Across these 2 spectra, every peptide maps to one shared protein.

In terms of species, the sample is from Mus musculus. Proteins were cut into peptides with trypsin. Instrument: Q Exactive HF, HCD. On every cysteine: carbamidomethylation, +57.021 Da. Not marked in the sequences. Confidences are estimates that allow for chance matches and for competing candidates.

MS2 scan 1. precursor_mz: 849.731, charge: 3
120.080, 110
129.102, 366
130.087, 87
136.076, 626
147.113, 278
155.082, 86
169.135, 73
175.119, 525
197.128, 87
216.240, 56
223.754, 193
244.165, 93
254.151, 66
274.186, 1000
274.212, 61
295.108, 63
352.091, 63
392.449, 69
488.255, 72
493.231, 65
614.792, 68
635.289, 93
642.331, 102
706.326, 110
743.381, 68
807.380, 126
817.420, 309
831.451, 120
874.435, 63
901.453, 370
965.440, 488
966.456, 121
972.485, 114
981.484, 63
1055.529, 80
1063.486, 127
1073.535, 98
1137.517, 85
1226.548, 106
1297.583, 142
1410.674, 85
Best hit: GPVLDGHNTGDYALTAGTTAM[+15.9949]NAQR
Assignment confidence: high
Close rivals: none in contention
Annotated peaks: 136.08 imm(Y); 155.08 b2; 175.12 y1; 254.15 b3; 488.26 y4; 635.29 y5; 642.33 y6-CH4SO; 706.33 y6; 743.38 y7-CH4SO; 807.38 y7; 901.45 y9-CH4SO; 965.44 y9; 972.49 y10-CH4SO; 1063.49 b11; 1073.54 y11-CH4SO; 1137.52 y11; 1226.55 b12; 1297.58 b13; 1410.67 b14

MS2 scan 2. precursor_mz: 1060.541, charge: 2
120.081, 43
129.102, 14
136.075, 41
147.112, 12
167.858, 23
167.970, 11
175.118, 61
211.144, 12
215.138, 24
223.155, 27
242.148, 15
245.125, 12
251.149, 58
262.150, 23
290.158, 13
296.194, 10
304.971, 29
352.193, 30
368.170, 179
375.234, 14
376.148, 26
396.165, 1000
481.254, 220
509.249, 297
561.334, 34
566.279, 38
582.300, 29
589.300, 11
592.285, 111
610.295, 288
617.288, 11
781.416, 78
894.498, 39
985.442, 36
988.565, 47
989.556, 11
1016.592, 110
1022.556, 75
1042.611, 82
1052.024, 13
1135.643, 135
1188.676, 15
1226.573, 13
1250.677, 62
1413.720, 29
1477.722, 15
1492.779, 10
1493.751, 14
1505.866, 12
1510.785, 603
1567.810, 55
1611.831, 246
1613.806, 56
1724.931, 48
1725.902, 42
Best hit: [-17.0265]-QFHITPYDIQIGYSVLSR
Assignment confidence: high
Close rivals: none in contention
Annotated peaks: 120.08 imm(F); 136.08 imm(Y); 175.12 y1; 215.14 internal-IT; 223.16 internal-HI-CO; 242.15 internal-IQ; 245.13 y2-NH3; 251.15 internal-HI; 262.15 y2; 368.17 a3; 375.23 y3; 376.15 internal-PYD; 396.17 b3; 481.25 a4; 509.25 b4; 561.33 y5; 582.30 a5; 592.29 b5-H2O; 610.30 b5; 617.29 internal-PYDIQ; 781.42 y7; 894.50 y8; 985.44 b8; 1022.56 y9; 1052.02 p-NH3(2+); 1135.64 y10; 1226.57 b10; 1250.68 y11; 1413.72 y12; 1492.78 y13-H2O; 1493.75 y13-NH3; 1510.79 y13; 1611.83 y14; 1724.93 y15

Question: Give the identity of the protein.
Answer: Midasin (Mdn1, A2ANY6).